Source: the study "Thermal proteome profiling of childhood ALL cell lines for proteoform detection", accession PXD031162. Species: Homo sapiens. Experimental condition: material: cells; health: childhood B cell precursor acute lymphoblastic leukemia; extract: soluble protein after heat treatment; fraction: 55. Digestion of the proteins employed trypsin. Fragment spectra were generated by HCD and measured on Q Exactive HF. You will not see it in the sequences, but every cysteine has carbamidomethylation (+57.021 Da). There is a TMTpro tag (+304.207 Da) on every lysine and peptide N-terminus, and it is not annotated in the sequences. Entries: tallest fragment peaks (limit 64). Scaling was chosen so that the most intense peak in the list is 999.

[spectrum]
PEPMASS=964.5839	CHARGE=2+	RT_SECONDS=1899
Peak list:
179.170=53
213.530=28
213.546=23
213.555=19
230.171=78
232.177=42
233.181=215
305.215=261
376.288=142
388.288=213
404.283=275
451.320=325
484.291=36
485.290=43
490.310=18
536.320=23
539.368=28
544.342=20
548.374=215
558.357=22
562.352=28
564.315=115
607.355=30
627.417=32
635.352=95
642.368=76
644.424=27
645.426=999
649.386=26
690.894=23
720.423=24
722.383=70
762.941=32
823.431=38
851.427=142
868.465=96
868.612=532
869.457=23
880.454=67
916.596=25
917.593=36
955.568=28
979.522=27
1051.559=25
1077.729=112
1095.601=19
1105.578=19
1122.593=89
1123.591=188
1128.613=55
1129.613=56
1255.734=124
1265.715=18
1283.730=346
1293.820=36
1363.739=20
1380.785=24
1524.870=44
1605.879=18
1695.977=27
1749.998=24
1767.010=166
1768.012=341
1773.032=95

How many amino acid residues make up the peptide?
Length: 9 residues.

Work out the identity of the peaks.
305.215 cleaved tag, 376.288 a(1)+, 404.283 b(1)+, 451.320 y(1)+, 536.320 a(2)+, 539.368 y(4)++, 544.342 internal-EK-H2O, 548.374 y(2)+, 562.352 internal-EK, 564.315 b(2)+, 607.355 a(3)+, 627.417 y(3)-H2O+, 635.352 b(3)+, 642.368 b(6)++, 645.426 y(3)+, 649.386 internal-SEK, 690.894 b(7)++, 720.423 internal-ASEK, 722.383 b(4)+, 762.941 y(8)++, 823.431 a(5)+, 851.427 b(5)+, 955.568 precursor-H2O++, 1077.729 y(4)+, 1255.734 a(6)+, 1265.715 b(6)-H2O+, 1283.730 b(6)+, 1380.785 b(7)+, 1524.870 y(8)+

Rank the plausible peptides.
#1 VCASEKPPK 0.90

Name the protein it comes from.
Ubiquitin carboxyl-terminal hydrolase 5 (USP5, P45974), residues 837 to 845.

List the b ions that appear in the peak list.
b1, b2, b3, b4, b5, b6 and b7.